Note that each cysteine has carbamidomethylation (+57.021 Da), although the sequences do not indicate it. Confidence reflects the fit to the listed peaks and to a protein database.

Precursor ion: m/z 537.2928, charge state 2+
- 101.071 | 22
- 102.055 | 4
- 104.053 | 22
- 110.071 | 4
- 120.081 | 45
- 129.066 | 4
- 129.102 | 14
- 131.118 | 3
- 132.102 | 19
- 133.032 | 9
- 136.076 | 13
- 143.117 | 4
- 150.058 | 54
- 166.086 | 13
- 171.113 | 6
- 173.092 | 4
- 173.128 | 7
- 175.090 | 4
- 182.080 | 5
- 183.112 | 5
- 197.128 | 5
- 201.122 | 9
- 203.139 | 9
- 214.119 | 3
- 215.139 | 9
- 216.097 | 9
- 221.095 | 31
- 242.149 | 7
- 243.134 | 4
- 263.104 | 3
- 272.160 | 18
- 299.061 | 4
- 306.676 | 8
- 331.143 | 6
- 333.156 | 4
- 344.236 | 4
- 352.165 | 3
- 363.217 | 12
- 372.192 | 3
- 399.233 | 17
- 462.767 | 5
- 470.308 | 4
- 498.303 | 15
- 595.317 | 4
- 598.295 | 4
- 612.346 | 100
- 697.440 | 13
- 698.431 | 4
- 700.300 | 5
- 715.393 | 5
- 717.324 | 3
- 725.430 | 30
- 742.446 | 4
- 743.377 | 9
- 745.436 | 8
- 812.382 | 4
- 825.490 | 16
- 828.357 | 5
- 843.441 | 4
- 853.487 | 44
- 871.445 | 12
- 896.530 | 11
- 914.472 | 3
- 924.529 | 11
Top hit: RLEVNLQAM, strong
PTMs: none; Formula: C45H80N14O14S; Theoretical neutral mass: 1072.5699 Da; Matched intensity: 58%; Neutral mass: 1072.571 Da; Stretches of unproven order: R1-E3
Assignments:
612.346	b5
150.058	y1
853.487	b7
221.095	y2
725.430	b6
101.071	imm. Q
104.053	imm. M
399.233	b3
825.490	a7
498.303	b4
363.217	b6^2
896.530	a8
924.529	b8
215.139	internal LE-CO
306.676	b5^2
242.149	internal LQ
331.143	y3-H2O
462.767	b8^2
102.055	imm. E
243.134	internal LE
595.317	b5-NH3
470.308	a4
214.119	internal VN

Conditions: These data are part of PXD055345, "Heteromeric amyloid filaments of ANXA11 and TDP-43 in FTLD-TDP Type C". Taxonomy: Homo sapiens. Sample details: material: prefrontal cortex, sarkosyl-insoluble filament extract; clinical group: FTLD-TDP type C; extract: sarkosyl-insoluble, chymotrypsin digest; fraction: 2. Digest: chymotrypsin. The instrument was Q Exactive Plus, and the fragmentation method was HCD.